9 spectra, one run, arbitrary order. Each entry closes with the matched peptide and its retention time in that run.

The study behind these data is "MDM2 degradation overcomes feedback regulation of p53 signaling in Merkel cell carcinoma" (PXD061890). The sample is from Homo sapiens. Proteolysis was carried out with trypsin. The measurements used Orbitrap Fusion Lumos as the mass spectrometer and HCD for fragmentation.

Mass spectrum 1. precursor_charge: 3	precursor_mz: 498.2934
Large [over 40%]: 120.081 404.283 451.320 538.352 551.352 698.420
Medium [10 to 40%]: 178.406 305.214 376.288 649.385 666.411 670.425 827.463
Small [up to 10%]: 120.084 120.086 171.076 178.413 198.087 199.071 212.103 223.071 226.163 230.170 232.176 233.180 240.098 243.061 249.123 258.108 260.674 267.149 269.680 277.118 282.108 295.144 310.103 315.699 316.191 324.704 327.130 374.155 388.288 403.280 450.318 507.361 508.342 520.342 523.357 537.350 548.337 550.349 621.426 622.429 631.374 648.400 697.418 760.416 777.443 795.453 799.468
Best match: (+304.21)-VFFEQSK(+304.21)
Certainty: 99%
Next best: n/a
Fragment ions:
y1: 451.32
y1(2+): 226.16
y2: 538.35
y2(2+): 269.68
y3: 666.41
y4: 795.45
b1: 404.28
b2: 551.35
b3: 698.42
b4: 827.46
y2-H2O: 520.34
y2-H2O(2+): 260.67
y3-H2O: 648.40
y3-NH3: 649.39
y3-H2O(2+): 324.70
y4-H2O: 777.44
a1: 376.29
a2: 523.36
a3: 670.43
a4: 799.47
int EQ-H2O: 240.10
int FE-CO: 249.12
int EQ: 258.11
int FF-CO: 267.15
int FE: 277.12
int FF: 295.14
F immonium: 120.08
intact tag: 305.21
Eluted at 43.7 min

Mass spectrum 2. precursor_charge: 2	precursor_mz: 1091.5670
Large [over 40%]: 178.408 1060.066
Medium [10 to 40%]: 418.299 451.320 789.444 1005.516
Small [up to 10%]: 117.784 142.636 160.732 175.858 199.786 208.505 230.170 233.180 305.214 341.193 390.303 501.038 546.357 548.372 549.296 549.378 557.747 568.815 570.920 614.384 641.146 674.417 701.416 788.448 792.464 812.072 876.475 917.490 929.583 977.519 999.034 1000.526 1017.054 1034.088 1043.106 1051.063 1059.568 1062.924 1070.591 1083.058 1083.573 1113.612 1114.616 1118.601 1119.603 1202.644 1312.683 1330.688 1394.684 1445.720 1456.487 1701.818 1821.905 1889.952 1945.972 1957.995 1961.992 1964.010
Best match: (+304.21)-LQQDSEIM(+15.99)ESSYK(+304.21)
Certainty: 99%
Next best: n/a
Fragment ions:
y1: 451.32
y2: 614.38
y3: 701.42
y4: 788.45
y5: 917.49
b1: 418.30
b2: 546.36
b3: 674.42
b4: 789.44
b5: 876.48
b6: 1005.52
b7: 1118.60
b9: 1394.68
y6-CH4SO: 1000.53
y7-CH4SO: 1113.61
b9-CH4SO: 1330.69
a1: 390.30
a6: 977.52
p-CH4SO(2+): 1059.57
p-NH3(2+): 1083.06
intact tag: 305.21
y7-CH4SO+i: 1114.62
Eluted at 27.5 min

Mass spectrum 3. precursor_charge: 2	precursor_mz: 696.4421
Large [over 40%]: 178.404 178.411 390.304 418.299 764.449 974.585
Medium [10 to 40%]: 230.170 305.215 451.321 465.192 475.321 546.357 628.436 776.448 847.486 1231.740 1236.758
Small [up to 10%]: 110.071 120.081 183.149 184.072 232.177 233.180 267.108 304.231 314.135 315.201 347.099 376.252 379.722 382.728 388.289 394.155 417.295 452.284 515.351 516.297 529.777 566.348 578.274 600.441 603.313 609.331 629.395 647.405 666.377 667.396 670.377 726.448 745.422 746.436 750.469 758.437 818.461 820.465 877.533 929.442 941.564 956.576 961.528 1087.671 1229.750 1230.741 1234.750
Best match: (+304.21)-LPLPTDK(+304.21)
Certainty: 99%
Next best: n/a
Fragment ions:
y1: 451.32
y2: 566.35
y3: 667.40
y4: 764.45
y4(2+): 382.73
y5: 877.53
y6: 974.59
b1: 418.30
b2: 515.35
b3: 628.44
b6: 941.56
y4-H2O: 746.44
y6-H2O: 956.58
a1: 390.30
a3: 600.44
int PTD: 314.14
intact tag: 305.22
Eluted at 49.8 min

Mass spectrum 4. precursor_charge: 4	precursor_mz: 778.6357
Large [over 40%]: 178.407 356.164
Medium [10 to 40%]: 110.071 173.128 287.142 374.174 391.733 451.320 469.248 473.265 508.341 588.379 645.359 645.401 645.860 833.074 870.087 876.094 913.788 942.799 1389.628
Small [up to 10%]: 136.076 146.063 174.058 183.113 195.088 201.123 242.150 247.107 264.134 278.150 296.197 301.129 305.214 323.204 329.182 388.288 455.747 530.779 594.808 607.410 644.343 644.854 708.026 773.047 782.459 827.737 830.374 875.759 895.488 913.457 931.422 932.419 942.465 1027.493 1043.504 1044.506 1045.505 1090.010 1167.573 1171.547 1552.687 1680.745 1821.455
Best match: (+42.01)-MLSLQYPDVYRDETAVQDYHGHK(+304.21)
Certainty: 99%
Next best: n/a
Fragment ions:
y1: 451.32
y2: 588.38
y3: 645.40
y3(2+): 323.20
y4: 782.46
y4(2+): 391.73
y5(2+): 473.27
y6(2+): 530.78
y7(2+): 594.81
y8(2+): 644.34
y15(3+): 708.03
y17(2+): 1167.57
y18(3+): 833.07
y19(3+): 875.76
y20(3+): 913.46
y21(3+): 942.47
b1: 174.06
b2: 287.14
b3: 374.17
b3-H2O: 356.16
b4-H2O: 469.25
a1: 146.06
int LS-CO: 173.13
int LS-H2O: 183.11
int HG: 195.09
int LS: 201.12
int LQ: 242.15
int YH: 301.13
int SLQ: 329.18
H immonium: 110.07
Y immonium: 136.08
intact tag: 305.21
Eluted at 56.4 min

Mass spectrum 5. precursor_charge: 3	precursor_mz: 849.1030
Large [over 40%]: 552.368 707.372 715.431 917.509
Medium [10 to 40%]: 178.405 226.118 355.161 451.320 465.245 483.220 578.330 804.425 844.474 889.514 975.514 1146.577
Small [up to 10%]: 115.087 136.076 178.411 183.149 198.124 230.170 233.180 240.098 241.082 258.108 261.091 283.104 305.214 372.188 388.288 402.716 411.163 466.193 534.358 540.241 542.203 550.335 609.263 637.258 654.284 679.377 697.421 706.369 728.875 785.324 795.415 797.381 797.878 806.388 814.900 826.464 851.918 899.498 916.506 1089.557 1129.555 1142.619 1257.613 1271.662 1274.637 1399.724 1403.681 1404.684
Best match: (+304.21)-C(+57.02)LEPLPQEQGNMEYTK(+304.21)
Certainty: 99%
Next best: n/a
Fragment ions:
y1: 451.32
y2: 552.37
y3: 715.43
y4: 844.47
y5: 975.51
y6: 1089.56
y7: 1146.58
y8: 1274.64
y9: 1403.68
y11(2+): 814.90
b1: 465.25
b2: 578.33
b3: 707.37
b4: 804.43
b5: 917.51
b7: 1142.62
b8: 1271.66
b9: 1399.72
y2-H2O: 534.36
y3-H2O: 697.42
y4-H2O: 826.46
y7-NH3: 1129.56
y8-NH3: 1257.61
y11-NH3(2+): 806.39
b5-H2O: 899.50
a2: 550.34
a3: 679.38
a5: 889.51
int PQ-CO: 198.12
int PQ: 226.12
int QE-H2O: 240.10
int QE: 258.11
int ME: 261.09
int PQE: 355.16
int PQEQ: 483.22
int PQEQG: 540.24
int PQEQGN: 654.28
Y immonium: 136.08
intact tag: 305.21
y9+i: 1404.68
Eluted at 44.8 min

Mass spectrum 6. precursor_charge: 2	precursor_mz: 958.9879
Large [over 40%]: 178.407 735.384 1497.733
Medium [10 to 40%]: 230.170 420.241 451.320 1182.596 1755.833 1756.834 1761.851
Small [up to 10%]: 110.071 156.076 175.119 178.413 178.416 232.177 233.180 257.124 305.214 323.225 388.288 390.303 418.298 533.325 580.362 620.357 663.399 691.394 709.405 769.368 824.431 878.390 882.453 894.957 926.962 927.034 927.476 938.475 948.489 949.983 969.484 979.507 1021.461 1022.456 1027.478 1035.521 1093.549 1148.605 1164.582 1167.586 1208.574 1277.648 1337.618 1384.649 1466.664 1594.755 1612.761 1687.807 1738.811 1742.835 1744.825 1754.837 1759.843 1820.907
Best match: (+304.21)-DLSDPFNDEEK(+304.21)
Certainty: 99%
Next best: n/a
Fragment ions:
y1: 451.32
y2: 580.36
y3: 709.41
y4: 824.43
y5: 938.48
y7: 1182.60
y9: 1384.65
y10: 1497.73
b1: 420.24
b2: 533.33
b3: 620.36
b4: 735.38
b6: 979.51
b7: 1093.55
b8: 1208.57
b9: 1337.62
b10: 1466.66
y3-H2O: 691.39
y7-H2O: 1164.58
p-H2O(2+): 949.98
intact tag: 305.21
Eluted at 42.4 min

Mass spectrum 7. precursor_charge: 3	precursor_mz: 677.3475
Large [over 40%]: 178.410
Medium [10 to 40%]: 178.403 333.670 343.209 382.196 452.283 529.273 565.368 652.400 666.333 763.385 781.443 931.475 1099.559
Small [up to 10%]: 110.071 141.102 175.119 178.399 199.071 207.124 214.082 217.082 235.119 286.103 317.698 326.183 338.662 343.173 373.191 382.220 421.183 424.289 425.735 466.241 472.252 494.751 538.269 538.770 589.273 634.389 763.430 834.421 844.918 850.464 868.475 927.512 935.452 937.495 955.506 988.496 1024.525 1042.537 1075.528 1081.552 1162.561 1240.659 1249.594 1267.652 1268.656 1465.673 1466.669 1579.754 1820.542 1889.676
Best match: (+304.21)-FLSESSSGPAPHGEPAR
Certainty: 99%
Next best: n/a
Fragment ions:
y1: 175.12
y3: 343.21
y4: 472.25
y5: 529.27
y6: 666.33
y6(2+): 333.67
y7: 763.39
y7(2+): 382.20
y8: 834.42
y9: 931.48
y9(2+): 466.24
y10: 988.50
y10(2+): 494.75
y11: 1075.53
y11(2+): 538.27
y12: 1162.56
y13: 1249.59
y15: 1465.67
b1: 452.28
b2: 565.37
b3: 652.40
b4: 781.44
b5: 868.48
b6: 955.51
b7: 1042.54
b8: 1099.56
b10: 1267.65
y3-NH3: 326.18
y7-H2O(2+): 373.19
b3-H2O: 634.39
b4-H2O: 763.43
b5-H2O: 850.46
b6-H2O: 937.50
b7-H2O: 1024.53
b8-H2O: 1081.55
a1: 424.29
a6: 927.51
int SE-H2O: 199.07
int PH-CO: 207.12
int SE: 217.08
int PH: 235.12
int PHGE: 421.18
int PAPHGE: 589.27
H immonium: 110.07
y11(2+)+i: 538.77
b10+i: 1268.66
y15+i: 1466.67
Eluted at 19.8 min

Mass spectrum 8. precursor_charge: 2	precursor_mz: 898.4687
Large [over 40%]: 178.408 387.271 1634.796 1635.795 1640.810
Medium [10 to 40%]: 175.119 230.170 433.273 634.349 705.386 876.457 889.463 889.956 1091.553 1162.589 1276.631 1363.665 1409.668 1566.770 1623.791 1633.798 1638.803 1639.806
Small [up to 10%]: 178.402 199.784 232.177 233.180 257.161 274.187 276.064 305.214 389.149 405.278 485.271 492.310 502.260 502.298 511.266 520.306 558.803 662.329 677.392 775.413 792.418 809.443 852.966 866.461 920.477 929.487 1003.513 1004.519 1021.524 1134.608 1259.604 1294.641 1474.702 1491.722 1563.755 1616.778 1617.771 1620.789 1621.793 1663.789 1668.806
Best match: (+304.21)-QSNASQTLC(+57.02)DIVR
Certainty: 99%
Next best: n/a
Fragment ions:
y1: 175.12
y2: 274.19
y3: 387.27
y4: 502.30
y5: 662.33
y6: 775.41
y7: 876.46
y8: 1004.52
y9: 1091.55
y10: 1162.59
y11: 1276.63
y12: 1363.67
b1: 433.27
b2: 520.31
b3: 634.35
b4: 705.39
b5: 792.42
b6: 920.48
b7: 1021.52
b8: 1134.61
b9: 1294.64
b10: 1409.67
y2-NH3: 257.16
y4-NH3: 485.27
y11-NH3: 1259.60
b7-H2O: 1003.51
a1: 405.28
a2: 492.31
a4: 677.39
p-H2O(2+): 889.46
p-NH3(2+): 889.96
int C(+57.02)D: 276.06
int LC(+57.02)D: 389.15
intact tag: 305.21
Eluted at 33.4 min

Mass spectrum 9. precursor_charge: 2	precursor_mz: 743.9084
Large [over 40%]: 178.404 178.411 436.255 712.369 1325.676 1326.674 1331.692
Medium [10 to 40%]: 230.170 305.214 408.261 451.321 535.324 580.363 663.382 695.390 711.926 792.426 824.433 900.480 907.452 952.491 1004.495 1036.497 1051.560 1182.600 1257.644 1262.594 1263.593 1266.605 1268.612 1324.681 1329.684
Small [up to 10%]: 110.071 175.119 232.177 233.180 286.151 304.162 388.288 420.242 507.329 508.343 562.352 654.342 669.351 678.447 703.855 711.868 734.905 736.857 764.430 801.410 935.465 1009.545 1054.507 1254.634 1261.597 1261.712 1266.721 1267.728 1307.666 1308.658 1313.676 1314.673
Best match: (+304.21)-MVQEDEK(+304.21)
Certainty: 99%
Next best: n/a
Fragment ions:
y1: 451.32
y2: 580.36
y3: 695.39
y4: 824.43
y5: 952.49
y6: 1051.56
b1: 436.26
b2: 535.32
b3: 663.38
b4: 792.43
b5: 907.45
b6: 1036.50
y2-H2O: 562.35
y5-NH3: 935.47
a1: 408.26
a2: 507.33
a4: 764.43
p-H2O(2+): 734.91
intact tag: 305.21
Eluted at 15.1 min